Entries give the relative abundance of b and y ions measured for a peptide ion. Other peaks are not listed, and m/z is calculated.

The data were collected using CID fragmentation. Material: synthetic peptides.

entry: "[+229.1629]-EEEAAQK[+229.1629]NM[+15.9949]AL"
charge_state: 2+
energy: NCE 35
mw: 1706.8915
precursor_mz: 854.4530
mz_array: [488.26, 617.30, 622.85, 679.87, 688.34, 753.39, 759.37, 788.91, 821.48, 887.43, 1091.61]
intensity_array: [7, 20, 13, 20, 13, 20, 13, 40, 100, 7, 7]
annotation: ["b2", "b3", "b7^2", "b8^2", "b4", "b9^2", "b5", "b10^2", "y5", "b6", "y8"]

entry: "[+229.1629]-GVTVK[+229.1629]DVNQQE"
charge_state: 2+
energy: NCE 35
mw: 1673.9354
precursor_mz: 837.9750
mz_array: [287.19, 386.26, 472.32, 487.31, 529.83, 545.29, 579.37, 586.38, 617.29, 636.39, 645.35, 700.42, 732.32, 764.45, 943.63, 1058.66, 1089.57, 1157.73, 1188.64, 1271.77, 1289.69, 1388.76, 1399.83]
intensity_array: [2, 7, 5, 5, 43, 64, 7, 3, 2, 15, 5, 32, 2, 100, 5, 11, 5, 5, 7, 3, 5, 1, 2]
annotation: ["b1", "b2", "b5^2", "b3", "b6^2", "y7^2", "b7^2", "b4", "y5", "b8^2", "y9^2", "b9^2", "y6", "b10^2", "b5", "b6", "y7", "b7", "y8", "b8", "y9", "y10", "b9"]

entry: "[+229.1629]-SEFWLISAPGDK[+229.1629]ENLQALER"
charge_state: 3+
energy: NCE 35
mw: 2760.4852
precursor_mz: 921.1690
mz_array: [317.20, 417.25, 446.24, 486.76, 488.28, 593.31, 616.34, 665.39, 722.90, 729.43, 751.41, 779.39, 799.94, 835.46, 843.47, 878.97, 892.48, 895.50, 935.52, 960.02, 972.51, 992.06, 1005.56, 1017.04, 1073.58, 1085.10, 1092.59, 1137.61, 1158.63, 1163.63, 1173.13, 1223.15, 1229.67, 1260.68, 1294.19, 1317.70, 1329.77, 1432.73, 1444.80, 1501.82, 1598.87, 1669.91]
intensity_array: [5, 3, 20, 2, 5, 16, 6, 100, 5, 4, 8, 29, 76, 16, 21, 36, 40, 10, 8, 10, 6, 21, 31, 6, 7, 18, 20, 7, 16, 7, 24, 13, 12, 2, 26, 3, 3, 16, 5, 2, 19, 1]
annotation: ["b1", "y3", "b2", "y8^2", "y4", "b3", "y5", "y9^2", "y10^2", "y6", "y11^2", "b4", "y12^2", "y13^2", "y7", "y14^2", "b5", "b12^2", "y15^2", "b13^2", "y8", "y16^2", "b6", "b14^2", "b15^2", "y17^2", "b7", "b16^2", "y18^2", "b8", "b17^2", "y19^2", "b18^2", "b9", "b19^2", "b10", "y9", "b11", "y10", "y11", "y12", "y13"]

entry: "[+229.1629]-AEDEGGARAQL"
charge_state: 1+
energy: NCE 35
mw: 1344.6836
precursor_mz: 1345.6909
mz_array: [430.25, 487.30, 545.28, 558.34, 615.36, 672.38, 674.32, 731.34, 788.36, 801.42, 859.40, 916.45, 1015.50, 1045.49, 1086.54, 1214.60]
intensity_array: [1, 1, 13, 1, 2, 36, 4, 1, 3, 100, 4, 27, 17, 2, 7, 13]
annotation: ["b2", "y4", "b3", "y5", "y6", "y7", "b4", "b5", "b6", "y8", "b7", "y9", "b8", "y10", "b9", "b10"]

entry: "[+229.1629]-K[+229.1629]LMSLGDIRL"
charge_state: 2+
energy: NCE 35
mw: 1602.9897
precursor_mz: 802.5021
mz_array: [288.20, 401.29, 516.31, 573.34, 587.43, 602.36, 658.90, 686.42, 700.51, 736.95, 773.45, 831.55, 904.49, 918.58, 1017.58, 1031.67, 1088.69, 1203.72, 1316.80]
intensity_array: [14, 60, 1, 2, 8, 11, 4, 1, 4, 18, 3, 3, 3, 2, 4, 3, 1, 100, 2]
annotation: ["y2", "y3", "y4", "y5", "b1", "b7^2", "b8^2", "y6", "b2", "b9^2", "y7", "b3", "y8", "b4", "y9", "b5", "b6", "b7", "b8"]

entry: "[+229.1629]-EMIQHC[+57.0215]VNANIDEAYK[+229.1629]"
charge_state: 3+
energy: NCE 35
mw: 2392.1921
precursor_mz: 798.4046
mz_array: [359.21, 376.28, 427.73, 434.73, 490.25, 514.75, 539.34, 541.29, 564.28, 576.81, 603.34, 610.38, 621.30, 633.83, 656.82, 683.36, 713.84, 731.40, 739.42, 763.38, 770.38, 827.90, 831.91, 854.45, 868.45, 892.42, 895.94, 927.94, 952.48, 967.53, 1009.47, 1018.00, 1028.49, 1081.57, 1127.55, 1152.61, 1241.60, 1266.65, 1312.63, 1365.72, 1525.75]
intensity_array: [3, 25, 1, 11, 4, 34, 46, 3, 13, 2, 10, 32, 39, 2, 32, 1, 77, 24, 36, 10, 100, 51, 7, 69, 17, 40, 2, 52, 2, 23, 22, 2, 4, 25, 5, 11, 2, 17, 3, 6, 1]
annotation: ["b1", "y1", "y5^2", "b5^2", "b2", "b6^2", "y2", "y7^2", "b7^2", "y8^2", "b3", "y3", "b8^2", "y9^2", "b9^2", "y10^2", "b10^2", "b4", "y4", "y11^2", "b11^2", "b12^2", "y12^2", "y5", "b5", "b13^2", "y13^2", "b14^2", "y14^2", "y6", "b15^2", "y15^2", "b6", "y7", "b7", "y8", "b8", "y9", "b9", "y10", "y11"]